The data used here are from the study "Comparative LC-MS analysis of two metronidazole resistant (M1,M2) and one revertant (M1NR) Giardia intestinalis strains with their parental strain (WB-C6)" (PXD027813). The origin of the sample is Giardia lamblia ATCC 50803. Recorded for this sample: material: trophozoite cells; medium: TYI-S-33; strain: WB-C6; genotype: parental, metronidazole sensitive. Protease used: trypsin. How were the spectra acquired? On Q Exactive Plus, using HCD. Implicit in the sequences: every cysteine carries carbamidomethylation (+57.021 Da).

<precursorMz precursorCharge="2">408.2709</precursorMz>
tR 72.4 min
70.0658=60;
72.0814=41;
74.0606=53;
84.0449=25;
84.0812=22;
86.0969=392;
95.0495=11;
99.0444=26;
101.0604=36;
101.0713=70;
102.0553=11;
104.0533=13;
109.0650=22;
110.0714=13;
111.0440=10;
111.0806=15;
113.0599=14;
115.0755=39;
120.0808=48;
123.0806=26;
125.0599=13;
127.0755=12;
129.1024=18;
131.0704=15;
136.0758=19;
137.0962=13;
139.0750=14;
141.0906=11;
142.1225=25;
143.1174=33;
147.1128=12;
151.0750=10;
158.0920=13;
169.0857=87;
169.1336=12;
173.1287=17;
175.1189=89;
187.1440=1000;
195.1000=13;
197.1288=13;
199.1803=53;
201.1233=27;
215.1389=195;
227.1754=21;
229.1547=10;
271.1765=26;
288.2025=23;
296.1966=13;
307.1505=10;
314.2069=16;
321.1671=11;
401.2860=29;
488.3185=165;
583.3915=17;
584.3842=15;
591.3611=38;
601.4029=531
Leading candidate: TILSLLR (99%)
Mods: none
Calculated monoisotopic mass: 814.5276 Da
Matched intensity: 75%
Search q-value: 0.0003
Order not shown by the fragments: T1-I2
Annotation:
  175.1189 y1
  288.2025 y2
  401.2860 y3
  488.3185 y4
  601.4029 y5
  215.1389 b2
  158.0920 y1-NH3
  271.1765 y2-NH3
  583.3915 y5-H2O
  197.1288 b2-H2O
  74.0606 a1
  187.1440 a2
  173.1287 int. LS-CO
  199.1803 int. IL-CO
  201.1233 int. LS
  227.1754 int. IL
  296.1966 int. ILS-H2O
  314.2069 int. ILS
  86.0969 immonium L/I